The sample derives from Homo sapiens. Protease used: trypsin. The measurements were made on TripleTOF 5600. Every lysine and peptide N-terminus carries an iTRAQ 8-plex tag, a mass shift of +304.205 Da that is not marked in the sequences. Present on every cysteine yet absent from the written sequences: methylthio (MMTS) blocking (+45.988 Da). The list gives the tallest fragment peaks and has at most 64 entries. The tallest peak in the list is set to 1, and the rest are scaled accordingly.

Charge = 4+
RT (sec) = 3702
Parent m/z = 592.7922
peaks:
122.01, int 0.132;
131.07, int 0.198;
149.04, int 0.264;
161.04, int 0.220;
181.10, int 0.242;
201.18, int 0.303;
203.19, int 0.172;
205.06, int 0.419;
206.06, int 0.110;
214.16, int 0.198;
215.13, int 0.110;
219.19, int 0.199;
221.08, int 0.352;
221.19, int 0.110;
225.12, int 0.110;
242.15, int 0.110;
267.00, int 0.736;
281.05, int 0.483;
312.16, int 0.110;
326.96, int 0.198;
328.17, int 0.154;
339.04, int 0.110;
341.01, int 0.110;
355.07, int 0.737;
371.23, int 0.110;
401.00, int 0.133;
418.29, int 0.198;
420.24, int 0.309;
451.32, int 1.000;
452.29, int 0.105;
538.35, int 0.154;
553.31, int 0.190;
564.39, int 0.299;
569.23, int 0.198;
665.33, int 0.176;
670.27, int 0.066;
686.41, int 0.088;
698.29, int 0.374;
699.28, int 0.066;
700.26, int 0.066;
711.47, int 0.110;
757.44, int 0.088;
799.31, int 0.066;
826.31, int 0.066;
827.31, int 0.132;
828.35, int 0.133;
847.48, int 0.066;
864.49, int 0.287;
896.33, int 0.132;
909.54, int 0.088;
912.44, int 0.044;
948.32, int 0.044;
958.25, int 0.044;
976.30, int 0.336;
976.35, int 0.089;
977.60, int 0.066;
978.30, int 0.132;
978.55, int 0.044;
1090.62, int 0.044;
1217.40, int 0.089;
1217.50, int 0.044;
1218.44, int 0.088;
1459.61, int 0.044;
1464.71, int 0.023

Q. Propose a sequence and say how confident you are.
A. DCEECIQLEPTFIK (prob. 0.99)

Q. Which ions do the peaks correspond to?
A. 451.32 y1 | 564.39 y2 | 711.47 y3 | 420.24 b1 | 569.23 b2 | 698.29 b3 | 827.31 b4 | 976.30 b5 | 1459.61 b9 | 948.32 a5

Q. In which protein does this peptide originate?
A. Stress-induced-phosphoprotein 1 (STIP1, P31948), residues 416 to 429.

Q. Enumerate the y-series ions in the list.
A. y1, y2 and y3.

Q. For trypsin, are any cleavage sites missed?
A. Zero.

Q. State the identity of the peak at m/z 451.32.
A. Identity of m/z 451.32: y1 - the last residue (K), charge 1+.